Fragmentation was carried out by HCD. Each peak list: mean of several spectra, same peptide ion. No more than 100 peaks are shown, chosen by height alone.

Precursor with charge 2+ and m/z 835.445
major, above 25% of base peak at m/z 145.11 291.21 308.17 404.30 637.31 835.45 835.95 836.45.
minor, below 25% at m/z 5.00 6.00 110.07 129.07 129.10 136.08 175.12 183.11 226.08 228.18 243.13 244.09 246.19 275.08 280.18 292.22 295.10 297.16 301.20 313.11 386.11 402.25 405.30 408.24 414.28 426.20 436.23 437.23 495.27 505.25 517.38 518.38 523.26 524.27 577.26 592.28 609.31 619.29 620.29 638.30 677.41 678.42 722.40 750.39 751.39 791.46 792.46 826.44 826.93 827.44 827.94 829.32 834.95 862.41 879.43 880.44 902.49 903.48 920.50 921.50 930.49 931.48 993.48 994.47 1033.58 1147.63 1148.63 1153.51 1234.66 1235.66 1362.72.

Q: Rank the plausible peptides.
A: [+144.1021]-YQSNIENC[+57.0215]ILK[+144.1021], near certain, 99%

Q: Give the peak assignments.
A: imm Y at 136.08; whole tag at 145.11; int(EN-H2O) at 226.08; int(IE) at 243.13; int(EN) at 244.09; int(NC[+57.0215]) at 275.08; a1 at 280.18; y1 at 291.21; y1 isotope at 292.22; b1 at 308.17; y2 at 404.30; y2 isotope at 405.30; a2 at 408.24; b2 at 436.23; b2 isotope at 437.23; a3 at 495.27; b3-H2O at 505.25; y3 at 517.38; y3 isotope at 518.38; b3 at 523.26; b3 isotope at 524.27; a4 at 609.31; b4-H2O at 619.29; b4-NH3 at 620.29; b4 at 637.31; b4 isotope at 638.30; y4 at 677.41; y4 isotope at 678.42; a5 at 722.40; b5 at 750.39; b5 isotope at 751.39; y5 at 791.46; y5 isotope at 792.46; parent-H2O^2+ at 826.44; parent-NH3^2+ at 826.93; parent-NH3^2+ isotope at 827.44; parent-NH3^2+ 2nd isotope at 827.94; parent^2+ at 835.45; parent^2+ isotope at 835.95; parent^2+ 2nd isotope at 836.45; b6-NH3 at 862.41; b6 at 879.43; b6 isotope at 880.44; y6-H2O at 902.49; y6-H2O isotope at 903.48; y6 at 920.50; y6 isotope at 921.50; b7 at 993.48; b7 isotope at 994.47; y7 at 1033.58; y8 at 1147.63; y8 isotope at 1148.63; b8 at 1153.51; y9 at 1234.66; y9 isotope at 1235.66; y10 at 1362.72

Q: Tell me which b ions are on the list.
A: b1, b2, b3, b4, b5, b6, b7 and b8.